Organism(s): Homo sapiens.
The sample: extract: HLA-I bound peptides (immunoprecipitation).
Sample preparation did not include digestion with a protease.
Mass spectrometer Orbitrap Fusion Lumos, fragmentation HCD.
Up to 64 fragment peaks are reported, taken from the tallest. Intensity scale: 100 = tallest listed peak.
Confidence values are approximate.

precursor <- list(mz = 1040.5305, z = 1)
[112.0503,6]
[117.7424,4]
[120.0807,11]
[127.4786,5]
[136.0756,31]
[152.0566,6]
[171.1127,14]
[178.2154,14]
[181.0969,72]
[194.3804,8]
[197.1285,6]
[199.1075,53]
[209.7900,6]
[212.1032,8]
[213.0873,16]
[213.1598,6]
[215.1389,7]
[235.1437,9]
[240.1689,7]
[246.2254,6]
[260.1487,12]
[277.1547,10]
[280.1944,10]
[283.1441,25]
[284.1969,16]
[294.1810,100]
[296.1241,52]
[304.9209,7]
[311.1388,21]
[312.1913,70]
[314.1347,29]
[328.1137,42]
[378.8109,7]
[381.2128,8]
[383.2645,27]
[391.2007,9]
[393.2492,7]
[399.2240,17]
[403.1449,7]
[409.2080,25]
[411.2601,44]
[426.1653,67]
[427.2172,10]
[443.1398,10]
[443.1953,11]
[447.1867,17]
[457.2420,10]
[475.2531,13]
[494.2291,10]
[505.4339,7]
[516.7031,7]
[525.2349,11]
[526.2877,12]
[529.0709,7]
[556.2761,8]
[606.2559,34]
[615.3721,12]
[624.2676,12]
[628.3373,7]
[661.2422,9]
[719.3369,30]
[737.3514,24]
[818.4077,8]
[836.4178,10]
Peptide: YFDPTIVSV
Confidence: 0.99
Modifications: none
Theoretical neutral mass: 1039.5226 Da
Matched intensity: 50%
Backbone bonds with an ion: 5 of 8
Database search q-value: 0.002
Taxon: Homo sapiens
Observed mass: 1039.523 Da
Order not shown by the fragments: Y1-F2, P4-T5, S8-V9
Assignments:
  615.3721 y6
  311.1388 b2
  426.1653 b3
  624.2676 b5
  737.3514 b6
  836.4178 b7
  606.2559 b5-H2O
  719.3369 b6-H2O
  818.4077 b7-H2O
  283.1441 a2
  294.1810 internal PTI-H2O
  296.1241 internal DPT-H2O
  312.1913 internal PTI
  314.1347 internal DPT
  411.2601 internal PTIV
  427.2172 internal DPTI
  120.0807 immonium F
  136.0756 immonium Y